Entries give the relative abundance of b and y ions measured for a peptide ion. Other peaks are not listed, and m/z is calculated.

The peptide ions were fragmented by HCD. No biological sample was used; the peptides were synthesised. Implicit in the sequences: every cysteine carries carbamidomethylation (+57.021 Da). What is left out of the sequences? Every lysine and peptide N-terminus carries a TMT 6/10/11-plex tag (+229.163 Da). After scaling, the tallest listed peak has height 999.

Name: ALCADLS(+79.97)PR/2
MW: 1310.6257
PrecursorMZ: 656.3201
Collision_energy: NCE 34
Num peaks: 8
175.12 280 y1
272.17 999 y2
301.21 250 b1
414.29 160 b2
574.32 100 b3
645.36 70 b4
760.39 759 b5
873.47 50 b6

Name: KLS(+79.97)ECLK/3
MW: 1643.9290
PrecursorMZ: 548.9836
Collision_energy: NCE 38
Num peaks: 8
294.22 669 b1++
350.76 470 b2++
376.28 999 y1
489.36 490 y2
578.80 80 b5++
587.43 160 b1
649.39 430 y3
778.43 270 y4

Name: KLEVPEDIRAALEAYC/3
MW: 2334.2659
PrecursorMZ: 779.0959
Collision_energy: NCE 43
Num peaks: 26
179.05 789 y1
294.22 160 b1++
342.11 190 y2
350.76 130 b2++
413.15 10 y3
415.28 999 b3++
464.82 200 b4++
513.34 20 b5++
577.86 50 b6++
587.43 140 b1
635.38 420 b7++
691.92 60 b8++
769.97 30 b9++
805.49 20 b10++
829.55 200 b3
841.01 30 b11++
897.55 40 b12++
928.62 100 b4
953.45 20 y8
962.07 120 b13++
997.59 20 b14++
1066.54 270 y9
1181.56 20 y10
1269.75 90 b7
1407.66 70 y12
1506.73 10 y13

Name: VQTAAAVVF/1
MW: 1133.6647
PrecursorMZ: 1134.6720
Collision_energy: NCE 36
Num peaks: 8
329.24 430 b1
457.30 480 b2
558.34 480 b3
629.38 729 b4
700.42 999 b5
771.46 909 b6
870.52 250 b7
969.59 40 b8

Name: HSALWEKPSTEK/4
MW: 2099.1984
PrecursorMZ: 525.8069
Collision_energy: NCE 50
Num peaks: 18
184.12 280 b1++
227.63 280 b2++
263.15 110 b3++
303.69 30 y3++
367.23 779 b1
376.28 559 y1
454.26 839 b2
477.26 20 b6++
505.32 220 y2
525.30 999 b3
574.36 100 y6++
606.37 200 y3
638.38 330 b4
638.88 50 y7++
693.40 240 y4
790.45 330 y5
824.46 30 b5
953.50 30 b6

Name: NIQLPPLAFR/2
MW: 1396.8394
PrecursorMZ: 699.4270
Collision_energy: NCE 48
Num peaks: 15
175.12 529 y1
302.18 30 y5++
322.19 100 y2
344.21 999 b1
393.22 90 y3
457.30 519 b2
506.31 30 y4
585.36 989 b3
603.36 90 y5
698.44 400 b4
700.41 330 y6
795.49 20 b5
813.50 60 y7
941.56 40 y8
1054.64 30 y9

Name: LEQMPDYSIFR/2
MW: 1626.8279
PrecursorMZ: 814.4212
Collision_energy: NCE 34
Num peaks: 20
175.12 300 y1
322.19 70 y2
343.25 270 b1
435.27 30 y3
472.30 360 b2
522.30 50 y4
600.36 360 b3
685.37 999 y5
731.40 480 b4
800.39 20 y6
828.45 10 b5
897.45 290 y7
943.48 609 b6
1028.49 100 y8
1106.54 60 b7
1156.55 150 y9
1193.57 130 b8
1285.59 210 y10
1306.66 70 b9
1453.72 70 b10

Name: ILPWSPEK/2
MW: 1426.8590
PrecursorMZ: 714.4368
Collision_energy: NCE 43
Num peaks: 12
343.25 999 b1
376.28 330 y1
456.34 490 b2
505.32 50 y2
553.39 30 b3
602.37 659 y3
689.40 370 y4
739.47 40 b4
826.50 50 b5
875.48 70 y5
972.54 250 y6
1085.62 40 y7

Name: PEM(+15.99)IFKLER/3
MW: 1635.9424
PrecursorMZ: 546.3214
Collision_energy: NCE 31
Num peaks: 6
175.12 999 y1
304.16 666 y2
456.27 166 b2
610.86 333 b6++
667.40 166 b7++
731.92 833 b8++